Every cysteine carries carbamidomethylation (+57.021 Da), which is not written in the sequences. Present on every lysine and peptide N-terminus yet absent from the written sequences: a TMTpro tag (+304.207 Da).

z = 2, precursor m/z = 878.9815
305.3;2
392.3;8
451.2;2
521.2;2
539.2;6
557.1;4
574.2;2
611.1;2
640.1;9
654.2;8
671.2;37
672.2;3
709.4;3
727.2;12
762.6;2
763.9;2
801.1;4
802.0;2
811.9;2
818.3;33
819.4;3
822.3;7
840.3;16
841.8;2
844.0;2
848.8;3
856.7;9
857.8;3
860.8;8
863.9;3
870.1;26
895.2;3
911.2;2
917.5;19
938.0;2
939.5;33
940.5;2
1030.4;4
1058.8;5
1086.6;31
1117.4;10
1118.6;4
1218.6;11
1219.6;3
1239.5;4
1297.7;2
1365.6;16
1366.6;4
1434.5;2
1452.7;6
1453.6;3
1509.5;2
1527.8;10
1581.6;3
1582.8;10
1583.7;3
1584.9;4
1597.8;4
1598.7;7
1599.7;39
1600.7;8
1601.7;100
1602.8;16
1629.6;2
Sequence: SFTSLVFPNGVER
Estimated probability: 99%
Mods: only the fixed ones | Formula: C74[13C]7H126N18[15N]2O23 | Mass error: +0.2 ppm | Cleavages seen: 10 of 12 | From protein: Titin (TTN, Q8WZ42) | Species: Homo sapiens | Order taken from the database: G10-E12
Fragment matches:
y5: 574.2
y6: 671.2
y7: 818.3
y8: 917.5
y9: 1030.4
y10: 1117.4
y11: 1218.6
y12: 1365.6
b1: 392.3
b2: 539.2
b3: 640.1
b4: 727.2
b5: 840.3
b6: 939.5
b7: 1086.6
b9: 1297.7
b12: 1582.8
y5-17: 557.1
y6-17: 654.2
b2-18: 521.2
b4-18: 709.4
b5-18: 822.3
precursor-18^2: 870.1
y6 M+1: 672.2
y7 M+1: 819.4
b6 M+1: 940.5
y11 M+1: 1219.6
y12 M+1: 1366.6
b12 M+1: 1583.7

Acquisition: The biological source of the sample is Homo sapiens. The peptides result from digestion with trypsin. Tandem mass spectra were obtained on Orbitrap Fusion Lumos by means of CID fragmentation. The fragment scans are low resolution (about ±0.5 m/z).